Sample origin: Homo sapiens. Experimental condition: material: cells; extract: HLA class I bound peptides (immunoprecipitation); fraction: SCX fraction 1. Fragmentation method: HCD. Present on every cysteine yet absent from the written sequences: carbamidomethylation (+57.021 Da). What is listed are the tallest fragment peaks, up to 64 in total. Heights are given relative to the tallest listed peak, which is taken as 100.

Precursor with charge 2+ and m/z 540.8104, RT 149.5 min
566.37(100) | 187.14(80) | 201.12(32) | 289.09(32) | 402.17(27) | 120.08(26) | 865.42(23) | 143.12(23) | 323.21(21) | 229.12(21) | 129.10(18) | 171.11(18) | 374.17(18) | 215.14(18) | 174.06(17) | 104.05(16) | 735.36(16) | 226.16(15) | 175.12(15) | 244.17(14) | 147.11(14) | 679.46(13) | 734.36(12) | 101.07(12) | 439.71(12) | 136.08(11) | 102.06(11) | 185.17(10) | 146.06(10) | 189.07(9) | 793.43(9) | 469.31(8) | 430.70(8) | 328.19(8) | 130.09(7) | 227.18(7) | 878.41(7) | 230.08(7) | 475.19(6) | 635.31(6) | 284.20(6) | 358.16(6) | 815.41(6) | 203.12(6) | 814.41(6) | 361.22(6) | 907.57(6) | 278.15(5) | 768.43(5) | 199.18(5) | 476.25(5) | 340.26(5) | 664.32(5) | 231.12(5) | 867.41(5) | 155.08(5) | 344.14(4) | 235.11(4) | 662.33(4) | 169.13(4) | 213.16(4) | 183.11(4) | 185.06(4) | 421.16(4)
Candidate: [+42.0106]-MDLLPPKPK
Assignment confidence: firm
Formula: C50H85N11O13S | Theoretical neutral mass: 1079.6049 Da | Precursor mass error: +1.2 ppm | From protein: SHC-transforming protein 1 (SHC1, P29353) | Location: 1-9 | Observed mass: 1079.606 Da
Assigned peaks: y5 566.37; b2 289.09; b3 402.17; int PPK 323.21; y1-H2O 129.10; a3 374.17; b1 174.06; Imm-M 104.05; y2-H2O 226.16; y2 244.17; y1 147.11; y6 679.46; a1 146.06; y4 469.31; y1-NH3 130.09